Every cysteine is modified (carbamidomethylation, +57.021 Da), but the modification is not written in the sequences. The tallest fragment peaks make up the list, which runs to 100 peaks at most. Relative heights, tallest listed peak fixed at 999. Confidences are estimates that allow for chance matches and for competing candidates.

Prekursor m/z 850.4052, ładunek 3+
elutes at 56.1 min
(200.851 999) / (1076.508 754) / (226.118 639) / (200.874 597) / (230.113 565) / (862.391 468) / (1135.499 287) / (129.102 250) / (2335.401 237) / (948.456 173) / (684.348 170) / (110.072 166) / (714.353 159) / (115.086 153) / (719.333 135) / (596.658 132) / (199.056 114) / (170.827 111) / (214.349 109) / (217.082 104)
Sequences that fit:
#1 TQYALHSFQPQLSWSEENQQK (fairly confident)
Calculated mass: 2548.1983 Da | Species: Apis mellifera | Precursor neutral mass: 2548.194 Da
Annotated peaks:
m/z 110.072: imm. H
m/z 129.102: y1-H2O
m/z 217.082: internal SE
m/z 226.118: internal QP
m/z 230.113: b2
m/z 714.353: b6
m/z 862.391: y7
m/z 948.456: b8
m/z 1076.508: b9
m/z 1135.499: y9

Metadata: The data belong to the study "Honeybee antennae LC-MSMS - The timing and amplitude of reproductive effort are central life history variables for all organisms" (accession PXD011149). The origin of the sample is Apis mellifera. The study asks why honey bees selected for royal jelly production raise far more queens, focusing on sensory differences in nurse bees. Antennal proteomes of nurse bees from unselected Italian bees and royal jelly bees (3 colonies each) were compared by label-free quantification. The digesting enzyme was trypsin. The instrument used was Q Exactive.